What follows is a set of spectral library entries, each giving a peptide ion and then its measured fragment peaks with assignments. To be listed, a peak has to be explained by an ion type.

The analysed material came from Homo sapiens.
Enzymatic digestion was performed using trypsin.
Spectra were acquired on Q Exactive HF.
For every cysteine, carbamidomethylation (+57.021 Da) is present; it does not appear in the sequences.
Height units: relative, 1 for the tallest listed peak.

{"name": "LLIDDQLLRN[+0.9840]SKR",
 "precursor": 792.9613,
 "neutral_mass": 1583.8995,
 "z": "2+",
 "data": {"1410.804": [0.279, "b12"],"1341.708": [0.080, "y11-NH3"],"1228.634": [0.119, "y10-NH3"],"1195.674": [0.871, "b10"],"1113.614": [0.041, "y9-NH3"],"1080.648": [0.189, "b9"],"998.571": [0.040, "y8-NH3"],"784.449": [0.541, "parent-NH3++"],"783.957": [0.348, "parent-H2O++"],"757.442": [0.054, "y6-NH3"],"698.375": [0.058, "b6"],"679.878": [0.064, "y11++"],"671.369": [0.062, "y11-NH3++"],"644.357": [0.065, "y5-NH3"],"623.335": [0.039, "y10++"],"565.820": [0.537, "y9++"],"557.308": [0.063, "y9-NH3++"],"556.814": [0.051, "y9-H2O++"],"508.306": [0.667, "y8++"],"505.276": [0.313, "y4"],"499.795": [0.072, "y8-NH3++"],"499.300": [0.038, "y8-H2O++"],"488.251": [0.047, "y4-NH3"],"487.265": [0.105, "y4-H2O"],"472.205": [0.055, "internal IDDQ"],"390.247": [1.000, "y3"],"373.222": [0.063, "y3-NH3"],"372.235": [0.040, "y3-H2O"],"303.215": [0.051, "y2"],"227.176": [0.243, "b2"],"199.182": [0.225, "a2"],"175.120": [0.876, "y1"],"158.093": [0.040, "y1-NH3"],"112.087": [0.053, "imm. R-NH3"]}}
Est. probability: 0.99